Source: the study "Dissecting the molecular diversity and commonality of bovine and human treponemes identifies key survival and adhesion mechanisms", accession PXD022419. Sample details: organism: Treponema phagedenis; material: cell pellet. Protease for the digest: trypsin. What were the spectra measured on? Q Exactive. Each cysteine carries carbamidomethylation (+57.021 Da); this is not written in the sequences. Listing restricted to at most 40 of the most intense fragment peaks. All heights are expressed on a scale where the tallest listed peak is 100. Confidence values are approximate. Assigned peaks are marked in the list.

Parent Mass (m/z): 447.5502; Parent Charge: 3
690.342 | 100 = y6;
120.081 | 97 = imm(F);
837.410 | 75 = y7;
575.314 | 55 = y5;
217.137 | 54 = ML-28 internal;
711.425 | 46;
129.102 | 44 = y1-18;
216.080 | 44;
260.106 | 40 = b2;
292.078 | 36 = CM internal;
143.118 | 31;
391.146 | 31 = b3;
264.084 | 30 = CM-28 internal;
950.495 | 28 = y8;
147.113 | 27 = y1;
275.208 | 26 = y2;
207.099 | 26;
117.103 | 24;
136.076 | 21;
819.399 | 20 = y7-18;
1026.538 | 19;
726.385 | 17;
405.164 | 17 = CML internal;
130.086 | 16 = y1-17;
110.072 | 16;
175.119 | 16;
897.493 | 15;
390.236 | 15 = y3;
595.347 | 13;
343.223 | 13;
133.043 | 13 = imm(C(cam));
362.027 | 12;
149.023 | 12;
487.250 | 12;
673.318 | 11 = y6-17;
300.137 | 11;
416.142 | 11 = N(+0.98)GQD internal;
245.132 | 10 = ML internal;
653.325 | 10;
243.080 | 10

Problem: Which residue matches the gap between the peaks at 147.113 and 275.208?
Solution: Spacing 128.095 -> lysine (K), residue mass 128.095.

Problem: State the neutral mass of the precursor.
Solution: 1339.629 Da, found by subtracting 1.00728 from the m/z and multiplying the difference by 3.

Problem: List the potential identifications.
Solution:
- VCMLFN(+0.98)GQDKK - 0.99

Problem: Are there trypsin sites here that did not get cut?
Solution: It contains 1, located after K10.